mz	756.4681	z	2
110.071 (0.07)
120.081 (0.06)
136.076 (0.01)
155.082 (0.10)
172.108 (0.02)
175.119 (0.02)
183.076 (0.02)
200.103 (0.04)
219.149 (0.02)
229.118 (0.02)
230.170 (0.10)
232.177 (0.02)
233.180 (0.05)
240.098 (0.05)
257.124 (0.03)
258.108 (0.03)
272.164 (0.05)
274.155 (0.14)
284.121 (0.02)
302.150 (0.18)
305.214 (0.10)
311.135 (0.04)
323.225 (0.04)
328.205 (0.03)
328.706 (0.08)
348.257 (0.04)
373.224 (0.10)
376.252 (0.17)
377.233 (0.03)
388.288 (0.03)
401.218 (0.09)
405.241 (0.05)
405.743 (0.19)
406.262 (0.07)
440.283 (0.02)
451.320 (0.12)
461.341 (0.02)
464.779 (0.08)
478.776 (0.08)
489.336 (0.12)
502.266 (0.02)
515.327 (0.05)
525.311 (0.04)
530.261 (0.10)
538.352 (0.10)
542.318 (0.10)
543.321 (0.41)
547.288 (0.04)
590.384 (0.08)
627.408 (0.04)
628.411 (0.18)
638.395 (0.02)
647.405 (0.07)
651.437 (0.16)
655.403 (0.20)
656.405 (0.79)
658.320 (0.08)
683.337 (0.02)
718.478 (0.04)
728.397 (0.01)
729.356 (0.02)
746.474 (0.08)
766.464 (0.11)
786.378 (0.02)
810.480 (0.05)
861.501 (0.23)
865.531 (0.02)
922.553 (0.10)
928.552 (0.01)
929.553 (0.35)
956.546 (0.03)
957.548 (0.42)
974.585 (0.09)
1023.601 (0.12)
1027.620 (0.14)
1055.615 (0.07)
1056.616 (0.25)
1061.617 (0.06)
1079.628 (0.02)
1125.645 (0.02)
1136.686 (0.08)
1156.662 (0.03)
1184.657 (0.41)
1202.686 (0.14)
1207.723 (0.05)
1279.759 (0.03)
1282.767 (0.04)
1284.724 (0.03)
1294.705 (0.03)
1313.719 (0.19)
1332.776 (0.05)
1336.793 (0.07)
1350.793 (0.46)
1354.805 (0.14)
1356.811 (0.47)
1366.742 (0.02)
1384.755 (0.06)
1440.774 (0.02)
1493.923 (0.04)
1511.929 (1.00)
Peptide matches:
1. (+304.21)-ALTGVDLSK(+304.21) (prob. 99%)
Modifications: a TMTpro tag on the N-terminus and a TMTpro tag on K9; Molecular formula: C55[13C]14H120N12[15N]4O20; Bonds covered: 8 of 8; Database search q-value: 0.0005
Peaks accounted for: y1 (451.320), y2 (538.352), y3 (651.437), y4 (766.464), y5 (865.531), y6 (922.553), y7 (1023.601), y8 (1136.686), b1 (376.252), b2 (489.336), b3 (590.384), b4 (647.405), b5 (746.474), b6 (861.501), b7 (974.585), b8 (1061.617), a1 (348.257), a2 (461.341), a5 (718.478), p (1511.929), intact tag (305.214)

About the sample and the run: Species sampled: Rattus norvegicus. Recorded for this sample: material: hippocampus; time: young adult (8 weeks old at start); tmt mix: ethanol gavage and water gavage rats; fraction: 10. The digest was prepared with trypsin. MS instrument: Q Exactive HF.